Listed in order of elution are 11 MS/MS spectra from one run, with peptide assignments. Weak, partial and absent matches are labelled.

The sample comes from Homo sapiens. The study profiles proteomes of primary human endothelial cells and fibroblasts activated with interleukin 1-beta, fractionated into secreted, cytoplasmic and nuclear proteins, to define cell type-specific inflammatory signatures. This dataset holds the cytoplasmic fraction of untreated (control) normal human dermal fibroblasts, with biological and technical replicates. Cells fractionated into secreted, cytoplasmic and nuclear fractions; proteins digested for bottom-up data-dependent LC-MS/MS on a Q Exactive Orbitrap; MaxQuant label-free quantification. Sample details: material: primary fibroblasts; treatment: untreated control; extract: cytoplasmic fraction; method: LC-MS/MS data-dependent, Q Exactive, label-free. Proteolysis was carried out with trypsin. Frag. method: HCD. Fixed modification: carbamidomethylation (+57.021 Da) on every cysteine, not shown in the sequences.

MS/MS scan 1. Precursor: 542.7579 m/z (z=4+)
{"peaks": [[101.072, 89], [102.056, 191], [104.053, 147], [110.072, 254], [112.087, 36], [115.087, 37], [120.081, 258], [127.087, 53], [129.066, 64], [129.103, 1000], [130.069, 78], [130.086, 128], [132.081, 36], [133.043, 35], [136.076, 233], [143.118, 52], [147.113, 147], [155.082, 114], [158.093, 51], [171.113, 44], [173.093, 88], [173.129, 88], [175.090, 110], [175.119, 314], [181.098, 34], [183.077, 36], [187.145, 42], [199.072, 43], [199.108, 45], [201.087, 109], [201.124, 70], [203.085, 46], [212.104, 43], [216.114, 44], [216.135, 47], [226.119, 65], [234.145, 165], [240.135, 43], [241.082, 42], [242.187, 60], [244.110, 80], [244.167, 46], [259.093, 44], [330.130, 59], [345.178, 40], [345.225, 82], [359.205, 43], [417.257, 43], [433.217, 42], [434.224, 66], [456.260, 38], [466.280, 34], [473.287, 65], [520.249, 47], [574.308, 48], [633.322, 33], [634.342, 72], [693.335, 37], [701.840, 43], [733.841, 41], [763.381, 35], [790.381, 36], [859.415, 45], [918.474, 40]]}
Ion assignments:
147.113 y1
234.145 y2
434.224 y4
634.342 y6
763.381 y7
733.841 y13^2+
203.085 b2
129.103 y1-18
130.086 y1-17
216.135 y2-18
345.178 y3-18
173.093 y3-18^2+
701.840 y13-64^2+
175.090 a2
102.056 imm. E
104.053 imm. M
Proposed sequence: MAEELKPM[+15.9949]DTDKESIAESK, good, 90%

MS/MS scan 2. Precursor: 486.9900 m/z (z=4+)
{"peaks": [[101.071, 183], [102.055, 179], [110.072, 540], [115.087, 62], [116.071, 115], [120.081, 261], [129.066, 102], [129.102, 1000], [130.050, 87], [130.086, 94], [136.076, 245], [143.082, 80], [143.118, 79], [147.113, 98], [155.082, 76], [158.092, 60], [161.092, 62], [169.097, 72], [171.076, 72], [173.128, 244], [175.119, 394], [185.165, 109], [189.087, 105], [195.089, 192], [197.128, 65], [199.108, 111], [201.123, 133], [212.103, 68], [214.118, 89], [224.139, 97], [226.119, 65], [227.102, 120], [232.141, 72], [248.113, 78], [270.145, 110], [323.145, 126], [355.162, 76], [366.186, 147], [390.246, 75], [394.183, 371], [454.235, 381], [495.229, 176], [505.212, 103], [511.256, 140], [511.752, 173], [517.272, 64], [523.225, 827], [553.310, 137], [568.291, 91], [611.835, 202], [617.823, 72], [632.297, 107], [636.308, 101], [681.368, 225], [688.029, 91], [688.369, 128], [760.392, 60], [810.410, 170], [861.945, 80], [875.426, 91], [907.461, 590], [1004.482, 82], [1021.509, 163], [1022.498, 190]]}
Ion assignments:
175.119 y1
390.246 y3
553.310 y4
681.368 y5
810.410 y6
907.461 y7
454.235 y7^2+
1022.498 y8
511.752 y8^2+
195.089 b2
323.145 b4
394.183 b5
523.225 b6
636.308 b7
158.092 y1-17
1004.482 y8-18
248.113 b3-18
505.212 b6-18
366.186 a5
495.229 a6
129.066 int(GA)
161.092 int(ST-28)
171.076 int(ST-18)
173.128 int(IS-28)
189.087 int(ST)
199.108 int(PE-28)
201.123 int(IS)
227.102 int(PE)
355.162 int(PEQ)
101.071 imm. Q
102.055 imm. E
110.072 imm. H
136.076 imm. Y
Proposed sequence: HGAGAEISTVN[+0.9840]PEQYSKR, good, 85%; alternatively HGAGAEISTVNPEQYSKR via the M+1 peak, speculative, 15%

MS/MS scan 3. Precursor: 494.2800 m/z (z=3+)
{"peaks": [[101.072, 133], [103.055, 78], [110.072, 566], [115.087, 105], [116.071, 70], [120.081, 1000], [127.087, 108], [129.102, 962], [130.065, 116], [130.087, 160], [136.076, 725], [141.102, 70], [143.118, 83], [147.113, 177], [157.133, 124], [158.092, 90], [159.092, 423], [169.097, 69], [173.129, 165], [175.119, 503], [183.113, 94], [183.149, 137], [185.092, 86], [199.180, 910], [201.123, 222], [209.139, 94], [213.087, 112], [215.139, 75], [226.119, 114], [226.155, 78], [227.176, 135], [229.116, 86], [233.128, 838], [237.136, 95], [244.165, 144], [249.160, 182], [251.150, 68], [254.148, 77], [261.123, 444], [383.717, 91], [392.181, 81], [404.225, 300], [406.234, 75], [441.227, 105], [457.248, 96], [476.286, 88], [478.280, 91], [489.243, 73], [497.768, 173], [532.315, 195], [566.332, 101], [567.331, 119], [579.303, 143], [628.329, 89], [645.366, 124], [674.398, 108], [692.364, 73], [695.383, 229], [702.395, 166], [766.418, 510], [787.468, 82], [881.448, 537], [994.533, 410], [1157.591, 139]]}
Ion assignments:
175.119 y1
404.225 y3
532.315 y4
695.383 y5
766.418 y6
383.717 y6^2+
881.448 y7
441.227 y7^2+
994.533 y8
497.768 y8^2+
1157.591 y9
579.303 y9^2+
227.176 b2
158.092 y1-17
199.180 a2
392.181 int(YLD)
101.072 imm. Q
136.076 imm. Y
Proposed sequence: IIPYLDAYKTQR, good, 90%

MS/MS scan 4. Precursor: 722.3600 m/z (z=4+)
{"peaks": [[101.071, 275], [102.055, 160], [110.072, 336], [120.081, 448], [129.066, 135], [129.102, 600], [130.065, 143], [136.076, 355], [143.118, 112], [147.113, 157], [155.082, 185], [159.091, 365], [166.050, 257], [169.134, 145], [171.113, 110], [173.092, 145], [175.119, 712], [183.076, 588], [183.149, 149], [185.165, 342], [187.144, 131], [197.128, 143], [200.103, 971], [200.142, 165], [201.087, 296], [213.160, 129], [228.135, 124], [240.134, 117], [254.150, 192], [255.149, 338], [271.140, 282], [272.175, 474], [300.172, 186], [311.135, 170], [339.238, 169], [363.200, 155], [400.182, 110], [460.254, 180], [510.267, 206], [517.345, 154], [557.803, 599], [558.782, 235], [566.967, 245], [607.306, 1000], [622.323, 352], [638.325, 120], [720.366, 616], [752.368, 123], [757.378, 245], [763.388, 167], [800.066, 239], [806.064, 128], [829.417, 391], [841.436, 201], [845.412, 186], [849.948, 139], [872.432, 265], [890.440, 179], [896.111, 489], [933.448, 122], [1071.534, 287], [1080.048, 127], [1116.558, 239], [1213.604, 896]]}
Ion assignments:
175.119 y1
460.254 y4
845.412 y8
557.803 y10^2+
622.323 y11^2+
849.948 y15^2+
566.967 y15^3+
1080.048 y19^2+
720.366 y19^3+
829.417 y22^3+
872.432 y23^3+
896.111 y24^3+
200.103 b2
271.140 b3
400.182 b4
841.436 y15-17^2+
1071.534 y19-17^2+
183.076 b2-17
129.066 int(GA)
173.092 int(AE-28)
201.087 int(AE)
101.071 imm. Q
102.055 imm. E
120.081 imm. F
Proposed sequence: AQAEAQQPTFDALRDELRGAQEVGER via the M+1 peak, good, 90%

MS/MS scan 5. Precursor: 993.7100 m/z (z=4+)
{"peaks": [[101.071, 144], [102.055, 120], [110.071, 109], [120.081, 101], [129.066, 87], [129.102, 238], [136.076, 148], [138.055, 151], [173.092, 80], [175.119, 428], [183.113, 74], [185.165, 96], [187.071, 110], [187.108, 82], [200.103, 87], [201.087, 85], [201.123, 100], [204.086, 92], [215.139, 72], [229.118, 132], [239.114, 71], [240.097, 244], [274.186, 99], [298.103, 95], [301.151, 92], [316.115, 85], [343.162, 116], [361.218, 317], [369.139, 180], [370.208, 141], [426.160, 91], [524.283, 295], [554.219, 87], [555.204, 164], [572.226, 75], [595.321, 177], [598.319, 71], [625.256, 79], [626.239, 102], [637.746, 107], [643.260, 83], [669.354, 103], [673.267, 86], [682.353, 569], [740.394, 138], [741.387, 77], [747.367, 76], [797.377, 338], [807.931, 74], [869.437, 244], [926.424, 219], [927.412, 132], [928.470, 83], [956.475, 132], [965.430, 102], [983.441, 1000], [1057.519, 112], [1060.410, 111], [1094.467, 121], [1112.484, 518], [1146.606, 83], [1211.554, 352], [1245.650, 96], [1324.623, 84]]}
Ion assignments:
175.119 y1
274.186 y2
361.218 y3
524.283 y4
595.321 y5
682.353 y6
797.377 y7
926.424 y8
983.441 y9
1112.484 y10
1211.554 y11
1324.623 y12
572.226 b5
643.260 b6
1060.410 b10
965.430 y9-18
1094.467 y10-18
239.114 b2-18
240.097 b2-17
369.139 b3-17
426.160 b4-17
554.219 b5-18
555.204 b5-17
625.256 b6-18
626.239 b6-17
101.071 a1
173.092 int(TA)
183.113 int(VT-18)
187.071 int(EG)
187.108 int(SV)
200.103 int(AQ)
201.087 int(EA)
201.123 int(VT)
229.118 int(VE)
298.103 int(EGE-18)
301.151 int(TAQ)
316.115 int(EGE)
370.208 int(PSGK)
598.319 int(PSGKVE)
102.055 imm. E
136.076 imm. Y
Proposed sequence: QQEGEASSQDMTAQVTSPSGKVEAAEIVEGEDSAYSVR via the M+1 peak, good, 90%

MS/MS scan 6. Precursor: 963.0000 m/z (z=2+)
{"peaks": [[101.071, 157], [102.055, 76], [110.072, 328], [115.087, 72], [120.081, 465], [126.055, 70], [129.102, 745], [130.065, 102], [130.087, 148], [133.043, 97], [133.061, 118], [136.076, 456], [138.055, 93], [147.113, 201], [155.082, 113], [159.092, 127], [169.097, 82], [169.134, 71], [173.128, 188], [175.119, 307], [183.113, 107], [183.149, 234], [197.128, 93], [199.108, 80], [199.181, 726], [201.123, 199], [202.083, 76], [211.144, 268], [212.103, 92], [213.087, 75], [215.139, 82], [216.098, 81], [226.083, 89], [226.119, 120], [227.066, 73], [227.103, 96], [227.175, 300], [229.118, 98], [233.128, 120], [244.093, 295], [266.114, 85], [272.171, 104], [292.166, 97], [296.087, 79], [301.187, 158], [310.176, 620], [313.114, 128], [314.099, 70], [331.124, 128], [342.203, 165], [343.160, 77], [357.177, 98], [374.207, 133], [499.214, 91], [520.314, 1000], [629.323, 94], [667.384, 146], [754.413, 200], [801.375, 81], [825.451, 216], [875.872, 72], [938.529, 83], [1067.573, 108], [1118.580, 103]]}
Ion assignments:
147.113 y1
310.176 y2
520.314 y4
667.384 y5
754.413 y6
825.451 y7
938.529 y8
1067.573 y9
227.175 b2
342.203 b3
129.102 y1-18
130.087 y1-17
292.166 y2-18
199.181 a2
183.149 int(PI-28)
201.123 int(ID-28)
211.144 int(PI)
216.098 int(QS)
229.118 int(ID)
244.093 int(DQ)
313.114 int(DQS-18)
331.124 int(DQS)
357.177 int(IDQ)
374.207 int(PIY)
101.071 imm. Q
102.055 imm. E
120.081 imm. F
136.076 imm. Y
Proposed sequence: IIDQSSN[+0.9840]VEIASFPIYK, tentative, 50%; alternatively IIDQ[+0.9840]SSNVEIASFPIYK, tentative, 45%

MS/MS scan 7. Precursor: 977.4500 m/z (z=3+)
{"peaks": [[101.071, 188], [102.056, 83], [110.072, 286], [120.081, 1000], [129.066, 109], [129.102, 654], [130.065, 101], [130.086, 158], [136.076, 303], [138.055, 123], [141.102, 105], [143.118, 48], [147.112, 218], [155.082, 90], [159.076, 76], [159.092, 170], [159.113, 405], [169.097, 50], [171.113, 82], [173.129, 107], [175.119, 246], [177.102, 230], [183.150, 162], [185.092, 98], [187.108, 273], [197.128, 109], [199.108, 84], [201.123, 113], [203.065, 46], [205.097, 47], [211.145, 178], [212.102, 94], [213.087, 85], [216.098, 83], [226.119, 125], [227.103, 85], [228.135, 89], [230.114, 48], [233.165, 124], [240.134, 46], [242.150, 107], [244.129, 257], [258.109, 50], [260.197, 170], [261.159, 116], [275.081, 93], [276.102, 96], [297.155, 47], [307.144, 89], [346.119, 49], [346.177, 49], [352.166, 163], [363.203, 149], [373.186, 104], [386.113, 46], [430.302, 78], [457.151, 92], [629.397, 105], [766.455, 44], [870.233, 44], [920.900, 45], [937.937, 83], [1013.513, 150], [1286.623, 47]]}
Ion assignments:
147.112 y1
260.197 y2
430.302 y4
629.397 y6
766.455 y7
1013.513 y9
1286.623 y11
187.108 b2
244.129 b3
129.102 y1-18
130.086 y1-17
169.097 b2-18
226.119 b3-18
373.186 b4-18
159.113 a2
143.118 int(AV-28)
171.113 int(AV)
177.102 int(GF-28)
203.065 int(SD)
205.097 int(GF)
233.165 int(FL-28)
242.150 int(LQ)
261.159 int(FL)
275.081 int(CN)
346.119 int(CNA)
352.166 int(GFF)
101.071 imm. Q
102.056 imm. E
110.072 imm. H
120.081 imm. F
159.092 imm. W
Proposed sequence: SVGFFLQCNAESDSTSWSCHAQAVLK via the M+1 peak, good, 90%

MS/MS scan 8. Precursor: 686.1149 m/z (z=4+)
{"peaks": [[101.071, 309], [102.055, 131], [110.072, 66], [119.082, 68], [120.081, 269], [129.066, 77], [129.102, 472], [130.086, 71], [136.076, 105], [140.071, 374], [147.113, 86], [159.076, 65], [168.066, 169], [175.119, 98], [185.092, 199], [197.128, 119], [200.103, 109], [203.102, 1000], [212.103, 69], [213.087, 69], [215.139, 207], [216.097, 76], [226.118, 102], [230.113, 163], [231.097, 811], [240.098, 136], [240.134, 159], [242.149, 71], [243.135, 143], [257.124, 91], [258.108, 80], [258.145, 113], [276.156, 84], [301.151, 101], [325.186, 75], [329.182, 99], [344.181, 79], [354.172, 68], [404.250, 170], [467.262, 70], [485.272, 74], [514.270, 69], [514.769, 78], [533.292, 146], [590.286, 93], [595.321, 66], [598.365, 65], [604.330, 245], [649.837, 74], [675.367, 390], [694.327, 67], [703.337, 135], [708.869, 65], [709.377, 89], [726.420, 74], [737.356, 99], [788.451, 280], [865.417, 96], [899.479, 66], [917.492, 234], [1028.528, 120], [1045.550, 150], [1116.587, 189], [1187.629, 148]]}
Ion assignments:
147.113 y1
276.156 y2
404.250 y3
533.292 y4
604.330 y5
675.367 y6
788.451 y7
917.492 y8
1045.550 y9
1116.587 y10
1187.629 y11
708.869 y13^2+
231.097 b2
344.181 b3
129.102 y1-18
130.086 y1-17
258.145 y2-18
329.182 y6-18^2+
899.479 y8-18
1028.528 y9-17
514.270 y9-18^2+
514.769 y9-17^2+
649.837 y12-17^2+
213.087 b2-18
203.102 a2
197.128 int(LT-18)
200.103 int(QA)
212.103 int(TQ-18)
215.139 int(LT)
230.113 int(TQ)
240.098 int(QE-18)
242.149 int(LQ)
243.135 int(EL)
257.124 int(QQ)
258.108 int(QE)
301.151 int(TQA)
485.272 int(LENK)
101.071 imm. Q
102.055 imm. E
Proposed sequence: TELENKLQQQLTQAAQELAAEKEK, firm, 99%

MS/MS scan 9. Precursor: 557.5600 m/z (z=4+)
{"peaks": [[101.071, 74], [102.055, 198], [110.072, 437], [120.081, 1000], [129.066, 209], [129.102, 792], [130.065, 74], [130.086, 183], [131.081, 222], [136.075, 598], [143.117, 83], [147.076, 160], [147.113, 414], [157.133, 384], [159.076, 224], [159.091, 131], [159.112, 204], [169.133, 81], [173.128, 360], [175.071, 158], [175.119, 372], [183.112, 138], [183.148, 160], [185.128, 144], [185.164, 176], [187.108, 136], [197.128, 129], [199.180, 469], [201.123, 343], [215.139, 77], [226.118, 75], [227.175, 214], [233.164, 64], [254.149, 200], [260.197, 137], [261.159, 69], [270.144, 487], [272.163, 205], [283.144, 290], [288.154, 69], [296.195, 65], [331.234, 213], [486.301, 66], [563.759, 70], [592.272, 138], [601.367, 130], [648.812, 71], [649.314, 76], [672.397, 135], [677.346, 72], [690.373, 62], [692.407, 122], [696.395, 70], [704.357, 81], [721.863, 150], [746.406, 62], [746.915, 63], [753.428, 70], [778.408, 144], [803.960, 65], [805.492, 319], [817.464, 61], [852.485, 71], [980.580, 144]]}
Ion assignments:
147.113 y1
260.197 y2
331.234 y3
753.428 y7
852.485 y8
980.580 y9
721.863 y13^2+
778.408 y14^2+
175.071 b2
288.154 b3
672.397 b7
129.102 y1-18
130.086 y1-17
677.346 y12-18^2+
746.406 y14-64^2+
270.144 b3-18
147.076 a2
102.055 imm. E
110.072 imm. H
746.915 y14-64^2+ iso1
Proposed sequence: SSLLSALLAEM[+15.9949]DKVEGHVAIK, good, 90%

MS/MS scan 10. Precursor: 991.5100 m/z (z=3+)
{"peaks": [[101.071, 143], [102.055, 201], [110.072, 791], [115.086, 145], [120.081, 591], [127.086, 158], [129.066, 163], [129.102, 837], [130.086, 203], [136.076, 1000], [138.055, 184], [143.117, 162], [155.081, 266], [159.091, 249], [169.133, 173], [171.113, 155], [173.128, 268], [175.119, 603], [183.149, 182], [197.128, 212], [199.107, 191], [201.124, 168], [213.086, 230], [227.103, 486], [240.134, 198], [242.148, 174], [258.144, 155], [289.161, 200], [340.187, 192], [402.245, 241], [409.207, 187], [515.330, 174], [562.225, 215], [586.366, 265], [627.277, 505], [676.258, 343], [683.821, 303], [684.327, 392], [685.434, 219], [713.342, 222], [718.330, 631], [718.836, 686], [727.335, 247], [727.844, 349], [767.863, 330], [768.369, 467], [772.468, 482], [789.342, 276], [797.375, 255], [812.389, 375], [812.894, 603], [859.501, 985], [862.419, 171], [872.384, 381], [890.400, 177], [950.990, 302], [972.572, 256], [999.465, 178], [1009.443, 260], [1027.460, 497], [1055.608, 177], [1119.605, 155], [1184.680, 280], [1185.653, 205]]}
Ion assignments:
175.119 y1
289.161 y2
402.245 y3
515.330 y4
586.366 y5
685.434 y6
772.468 y7
859.501 y8
562.225 b5-17
890.400 b8-18
1027.460 b9-18
627.277 b11-18^2+
683.821 b12-18^2+
727.335 b13-18^2+
812.389 b15-18^2+
862.419 b16-17^2+
101.071 a1
143.117 int(VA-28)
171.113 int(VA)
173.128 int(LS-28)
199.107 int(PE-28)
201.124 int(LS)
227.103 int(PE)
240.134 int(SVA-18)
258.144 int(SVA)
340.187 int(PEL)
102.055 imm. E
110.072 imm. H
684.327 b12-18^2+ iso1
812.894 b15-18^2+ iso1
Proposed sequence: QSPEHN[+0.9840]LTHPELSVAVEMLSSVALINR, fair, 65%; alternatively Q[+0.9840]SPEHNLTHPELSVAVEMLSSVALINR, speculative, 20%; alternatively QSPEHNLTHPELSVAVEMLSSVALINR via the M+1 peak, speculative, 5%

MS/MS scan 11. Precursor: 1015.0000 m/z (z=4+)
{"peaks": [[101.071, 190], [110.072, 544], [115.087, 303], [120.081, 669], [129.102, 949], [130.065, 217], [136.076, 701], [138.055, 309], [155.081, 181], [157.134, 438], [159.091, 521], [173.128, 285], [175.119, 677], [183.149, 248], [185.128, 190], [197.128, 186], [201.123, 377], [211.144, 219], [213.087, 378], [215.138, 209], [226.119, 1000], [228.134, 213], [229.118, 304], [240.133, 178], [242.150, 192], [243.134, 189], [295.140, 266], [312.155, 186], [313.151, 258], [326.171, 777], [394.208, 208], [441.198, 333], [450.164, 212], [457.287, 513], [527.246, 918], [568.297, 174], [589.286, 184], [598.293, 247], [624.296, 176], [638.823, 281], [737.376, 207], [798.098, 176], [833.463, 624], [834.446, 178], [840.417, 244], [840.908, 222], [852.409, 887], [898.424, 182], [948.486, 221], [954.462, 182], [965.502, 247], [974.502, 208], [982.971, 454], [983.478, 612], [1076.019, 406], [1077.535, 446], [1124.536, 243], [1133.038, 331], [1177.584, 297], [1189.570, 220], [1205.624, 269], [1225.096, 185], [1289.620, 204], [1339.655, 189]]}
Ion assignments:
175.119 y1
457.287 y4
833.463 y8
948.486 y9
1077.535 y10
1205.624 y11
840.417 y15^2+
954.462 y17^2+
982.971 y18^2+
1076.019 y19^2+
1133.038 y20^2+
1189.570 y21^2+
1225.096 y22^2+
1289.620 y23^2+
185.128 b2
1124.536 y20-17^2+
157.134 a2
312.155 int(VDP)
326.171 int(DPL)
441.198 int(DPLD)
568.297 int(PLDIE)
110.072 imm. H
120.081 imm. F
136.076 imm. Y
159.091 imm. W
983.478 y18^2+ iso1
Proposed sequence: ALPQ[+0.9840]SVDPLDIETVEAINWGLDSYSHKEDASAFPGKR, fair, 65%; alternatively ALPQSVDPLDIETVEAINWGLDSYSHKEDASAFPGKR via the M+1 peak, speculative, 20%